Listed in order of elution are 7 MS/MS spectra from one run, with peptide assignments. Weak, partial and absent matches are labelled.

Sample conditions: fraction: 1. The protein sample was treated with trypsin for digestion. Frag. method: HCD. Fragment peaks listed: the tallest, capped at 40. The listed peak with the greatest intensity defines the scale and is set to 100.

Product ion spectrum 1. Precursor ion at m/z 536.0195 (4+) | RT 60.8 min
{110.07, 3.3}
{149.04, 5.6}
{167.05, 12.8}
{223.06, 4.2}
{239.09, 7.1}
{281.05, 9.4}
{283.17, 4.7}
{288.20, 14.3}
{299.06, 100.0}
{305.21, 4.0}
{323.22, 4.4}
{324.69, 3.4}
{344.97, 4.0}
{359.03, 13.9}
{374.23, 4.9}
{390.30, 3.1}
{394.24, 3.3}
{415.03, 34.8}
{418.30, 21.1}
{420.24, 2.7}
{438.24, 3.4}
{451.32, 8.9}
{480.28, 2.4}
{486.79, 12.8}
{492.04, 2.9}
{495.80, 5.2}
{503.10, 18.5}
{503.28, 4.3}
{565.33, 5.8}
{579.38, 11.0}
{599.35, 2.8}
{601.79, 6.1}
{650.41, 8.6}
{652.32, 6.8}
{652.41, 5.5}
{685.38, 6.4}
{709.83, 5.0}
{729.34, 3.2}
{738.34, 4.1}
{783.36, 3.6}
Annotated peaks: 110.07 -> imm(H) | 305.21 -> whole tag | 390.30 -> a1 | 394.24 -> y5(2+) | 418.30 -> b1 | 451.32 -> y1 | 480.28 -> y7(2+) | 565.33 -> b2 | 579.38 -> y3 | 601.79 -> y8(2+) | 650.41 -> y4 | 652.32 -> y9(2+) | 709.83 -> y10(2+) | 729.34 -> y11-H2O(2+) | 738.34 -> y11(2+)
Candidate: (tmtpro)-LM(ox)TGDTY(ph)TAHAGAK(tmtpro), 95%
PTMs: a TMTpro tag on the N-terminus, oxidation on M2, phosphorylation on Y7 and a TMTpro tag on K14
Share of listed intensity explained: 25%
Neutral mass: 2140.049 Da

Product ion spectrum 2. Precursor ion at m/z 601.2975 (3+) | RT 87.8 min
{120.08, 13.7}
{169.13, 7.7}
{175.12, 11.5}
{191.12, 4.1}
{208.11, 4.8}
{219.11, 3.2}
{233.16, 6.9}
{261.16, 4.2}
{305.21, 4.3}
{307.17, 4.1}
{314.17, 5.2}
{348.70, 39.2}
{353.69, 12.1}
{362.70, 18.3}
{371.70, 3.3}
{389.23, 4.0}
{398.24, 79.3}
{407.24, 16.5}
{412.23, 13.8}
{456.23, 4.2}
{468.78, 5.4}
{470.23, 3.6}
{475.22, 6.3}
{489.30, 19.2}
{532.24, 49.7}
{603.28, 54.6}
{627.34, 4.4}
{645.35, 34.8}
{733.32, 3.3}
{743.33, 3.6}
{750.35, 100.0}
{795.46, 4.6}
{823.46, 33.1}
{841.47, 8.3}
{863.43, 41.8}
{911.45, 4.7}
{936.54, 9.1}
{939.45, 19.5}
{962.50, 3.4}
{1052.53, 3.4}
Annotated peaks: 120.08 -> imm(F) | 175.12 -> y1 | 191.12 -> int. FA-CO | 219.11 -> int. FA | 233.16 -> int. IF-CO | 261.16 -> int. IF | 305.21 -> whole tag | 475.22 -> y4 | 489.30 -> b2 | 532.24 -> y5 | 603.28 -> y6 | 645.35 -> b4-H3PO4 | 733.32 -> y7-NH3 | 743.33 -> b4 | 750.35 -> y7 | 841.47 -> b6-H3PO4 | 863.43 -> y8 | 911.45 -> a6 | 939.45 -> b6 | 962.50 -> y9 | 1052.53 -> b7
Candidate: (tmtpro)-PSSS(ph)PVIFAGGQDR, 70%; (tmtpro)-PSS(ph)SPVIFAGGQDR, 25%
Positional isomers that this scan does not fully resolve.
Neutral mass: 1800.871 Da

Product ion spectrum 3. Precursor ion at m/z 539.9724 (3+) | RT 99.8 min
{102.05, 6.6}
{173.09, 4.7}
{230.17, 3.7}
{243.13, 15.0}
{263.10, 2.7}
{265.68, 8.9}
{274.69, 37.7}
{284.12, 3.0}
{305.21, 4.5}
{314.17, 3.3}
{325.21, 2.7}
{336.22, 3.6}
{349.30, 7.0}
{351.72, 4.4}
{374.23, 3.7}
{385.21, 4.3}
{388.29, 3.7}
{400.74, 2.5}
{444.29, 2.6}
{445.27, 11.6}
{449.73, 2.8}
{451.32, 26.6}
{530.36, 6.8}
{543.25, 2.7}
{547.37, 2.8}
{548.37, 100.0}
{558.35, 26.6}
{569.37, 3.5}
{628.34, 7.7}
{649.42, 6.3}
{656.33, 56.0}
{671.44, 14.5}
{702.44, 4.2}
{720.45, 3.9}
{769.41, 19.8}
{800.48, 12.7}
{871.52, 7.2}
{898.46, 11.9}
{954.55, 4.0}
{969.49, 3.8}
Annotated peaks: 102.05 -> imm(E) | 173.09 -> int. AT | 243.13 -> int. LE | 274.69 -> y2(2+) | 305.21 -> whole tag | 314.17 -> int. LEA | 325.21 -> y3(2+) | 351.72 -> y4-H2O(2+) | 445.27 -> b2-H3PO4 | 451.32 -> y1 | 530.36 -> y2-H2O | 543.25 -> b2 | 548.37 -> y2 | 558.35 -> b3-H3PO4 | 628.34 -> a3 | 649.42 -> y3 | 656.33 -> b3 | 671.44 -> b4-H3PO4 | 702.44 -> y4-H2O | 720.45 -> y4 | 769.41 -> b4 | 800.48 -> b5-H3PO4 | 871.52 -> b6-H3PO4 | 898.46 -> b5 | 969.49 -> b6
Candidate: (tmtpro)-S(ph)AILEATPK(tmtpro), 98%
PTMs: a TMTpro tag on the N-terminus, phosphorylation on S1 and a TMTpro tag on K9
Share of listed intensity explained: 87%
Neutral mass: 1616.895 Da

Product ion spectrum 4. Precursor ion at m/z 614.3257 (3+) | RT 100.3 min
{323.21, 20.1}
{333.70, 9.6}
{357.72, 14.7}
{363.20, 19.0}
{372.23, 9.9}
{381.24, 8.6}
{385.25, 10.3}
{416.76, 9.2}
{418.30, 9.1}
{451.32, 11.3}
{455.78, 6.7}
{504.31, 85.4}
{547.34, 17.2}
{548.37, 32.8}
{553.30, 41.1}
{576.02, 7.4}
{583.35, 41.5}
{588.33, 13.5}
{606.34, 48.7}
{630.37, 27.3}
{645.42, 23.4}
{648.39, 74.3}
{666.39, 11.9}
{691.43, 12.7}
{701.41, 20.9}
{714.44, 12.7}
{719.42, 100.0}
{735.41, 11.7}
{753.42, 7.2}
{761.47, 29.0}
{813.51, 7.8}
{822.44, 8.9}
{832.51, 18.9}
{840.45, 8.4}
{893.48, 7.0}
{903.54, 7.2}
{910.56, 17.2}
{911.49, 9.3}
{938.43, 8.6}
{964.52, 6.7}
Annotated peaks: 333.70 -> y6-H3PO4(2+) | 385.25 -> y3 | 418.30 -> b1 | 547.34 -> b2 | 583.35 -> y5 | 630.37 -> b3-H2O | 648.39 -> b3 | 666.39 -> y6-H3PO4 | 753.42 -> y7-H3PO4 | 761.47 -> b4 | 832.51 -> b5 | 840.45 -> y8-H3PO4 | 903.54 -> b6 | 911.49 -> y9-H3PO4 | 938.43 -> y8
Candidate: (tmtpro)-IETIAASST(ph)PTPIR, 90%; (tmtpro)-IETIAASS(ph)TPTPIR, 5%
Positional isomers that this scan does not fully resolve.
PTMs: a TMTpro tag on the N-terminus and phosphorylation on T9
Share of listed intensity explained: 34%
Neutral mass: 1839.955 Da

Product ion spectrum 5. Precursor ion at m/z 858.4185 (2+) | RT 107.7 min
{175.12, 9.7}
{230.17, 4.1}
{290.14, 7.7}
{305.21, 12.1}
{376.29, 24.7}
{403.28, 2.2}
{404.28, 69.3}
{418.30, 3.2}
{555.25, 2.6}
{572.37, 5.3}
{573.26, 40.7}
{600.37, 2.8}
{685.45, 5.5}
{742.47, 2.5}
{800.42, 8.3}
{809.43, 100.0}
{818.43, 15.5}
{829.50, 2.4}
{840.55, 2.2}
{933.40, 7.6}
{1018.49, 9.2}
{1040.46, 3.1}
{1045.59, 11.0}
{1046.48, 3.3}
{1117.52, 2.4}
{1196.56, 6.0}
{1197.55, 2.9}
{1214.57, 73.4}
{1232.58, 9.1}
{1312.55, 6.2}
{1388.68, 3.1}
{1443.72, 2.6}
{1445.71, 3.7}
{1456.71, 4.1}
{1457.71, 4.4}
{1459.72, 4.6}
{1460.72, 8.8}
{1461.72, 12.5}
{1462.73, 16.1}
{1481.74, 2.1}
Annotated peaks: 175.12 -> y1 | 290.14 -> y2 | 305.21 -> whole tag | 376.29 -> a1 | 404.28 -> b1 | 555.25 -> y5-H2O | 572.37 -> b3 | 573.26 -> y5 | 685.45 -> b4 | 742.47 -> b5 | 809.43 -> precursor-H3PO4(2+) | 829.50 -> b6 | 933.40 -> y9-H3PO4 | 1045.59 -> b8-H3PO4 | 1046.48 -> y10-H3PO4 | 1117.52 -> y11-H3PO4 | 1214.57 -> y12-H3PO4 | 1312.55 -> y12
Candidate: (tmtpro)-VPAIGSFS(ph)PGEDR, 98%
PTMs: a TMTpro tag on the N-terminus and phosphorylation on S8
Share of listed intensity explained: 75%
Neutral mass: 1714.822 Da

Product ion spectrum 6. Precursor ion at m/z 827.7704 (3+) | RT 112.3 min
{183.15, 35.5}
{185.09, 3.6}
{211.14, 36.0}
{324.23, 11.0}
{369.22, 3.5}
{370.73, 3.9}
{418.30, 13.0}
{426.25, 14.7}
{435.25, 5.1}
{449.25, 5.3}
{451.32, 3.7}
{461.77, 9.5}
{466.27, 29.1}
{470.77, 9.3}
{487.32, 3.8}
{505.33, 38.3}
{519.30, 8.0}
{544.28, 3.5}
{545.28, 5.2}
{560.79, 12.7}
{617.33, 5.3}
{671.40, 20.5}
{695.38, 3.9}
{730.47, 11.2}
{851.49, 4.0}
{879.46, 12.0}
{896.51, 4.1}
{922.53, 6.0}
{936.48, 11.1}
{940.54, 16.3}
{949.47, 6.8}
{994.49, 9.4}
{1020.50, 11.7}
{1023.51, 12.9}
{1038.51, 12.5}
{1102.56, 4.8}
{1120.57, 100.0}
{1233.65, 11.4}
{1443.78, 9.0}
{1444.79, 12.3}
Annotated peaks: 183.15 -> int. PI-CO | 185.09 -> int. SP | 211.14 -> int. PI | 324.23 -> int. PIL | 369.22 -> y3 | 418.30 -> b1 | 449.25 -> y4-NH3 | 466.27 -> y4 | 487.32 -> b2-H2O | 505.33 -> b2 | 560.79 -> y11(2+) | 617.33 -> y12(2+) | 671.40 -> b4-H3PO4 | 695.38 -> y6 | 879.46 -> y8 | 936.48 -> y9 | 940.54 -> b7-H3PO4 | 949.47 -> b6-H2O | 1020.50 -> b7-H2O | 1023.51 -> y10 | 1038.51 -> b7 | 1102.56 -> y11-H2O | 1120.57 -> y11 | 1233.65 -> y12 | 1443.78 -> y14 | 1444.79 -> y14 isotope
Candidate: (tmtpro)-LSPS(ph)PTAPILPSGPSTQPPPR, 98%
PTMs: a TMTpro tag on the N-terminus and phosphorylation on S4
Share of listed intensity explained: 82%
Neutral mass: 2480.289 Da

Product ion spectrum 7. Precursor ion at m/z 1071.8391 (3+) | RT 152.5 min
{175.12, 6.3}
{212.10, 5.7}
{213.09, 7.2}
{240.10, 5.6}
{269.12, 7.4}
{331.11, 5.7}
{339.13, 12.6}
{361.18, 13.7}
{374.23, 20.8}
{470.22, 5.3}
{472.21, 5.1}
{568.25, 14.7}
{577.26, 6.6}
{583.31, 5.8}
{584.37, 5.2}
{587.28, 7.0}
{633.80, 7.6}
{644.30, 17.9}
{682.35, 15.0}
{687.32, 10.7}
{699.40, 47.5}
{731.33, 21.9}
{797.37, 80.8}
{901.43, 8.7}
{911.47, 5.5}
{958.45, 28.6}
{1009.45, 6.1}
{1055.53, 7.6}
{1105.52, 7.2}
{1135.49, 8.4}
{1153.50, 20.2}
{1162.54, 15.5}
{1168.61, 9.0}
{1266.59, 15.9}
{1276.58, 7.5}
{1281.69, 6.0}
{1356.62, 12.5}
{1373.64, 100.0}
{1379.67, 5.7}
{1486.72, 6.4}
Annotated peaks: 175.12 -> y1 | 212.10 -> int. PN | 213.09 -> int. DP | 269.12 -> int. PNG | 361.18 -> y3 | 470.22 -> int. PDSGL | 472.21 -> b1 | 583.31 -> int. PDSGLL | 584.37 -> b3-H3PO4 | 587.28 -> y5 | 644.30 -> y6 | 682.35 -> b3 | 687.32 -> y14(2+) | 699.40 -> b4-H3PO4 | 731.33 -> y7 | 797.37 -> b4 | 901.43 -> y9 | 911.47 -> b6-H3PO4 | 958.45 -> y10 | 1009.45 -> b6 | 1055.53 -> b8-H3PO4 | 1105.52 -> y11 | 1135.49 -> b8-H2O | 1153.50 -> b8 | 1162.54 -> y12 | 1168.61 -> b9-H3PO4 | 1266.59 -> b9 | 1276.58 -> y13 | 1281.69 -> b10-H3PO4 | 1356.62 -> y14-NH3 | 1373.64 -> y14 | 1379.67 -> b10 | 1486.72 -> y15
Candidate: (tmtpro)-S(ph)PLDPDSGLLSC(cam)TLPNGFGGLSGPEGER, 99%
PTMs: a TMTpro tag on the N-terminus, phosphorylation on S1 and carbamidomethylation on C12
Share of listed intensity explained: 88%
Neutral mass: 3212.495 Da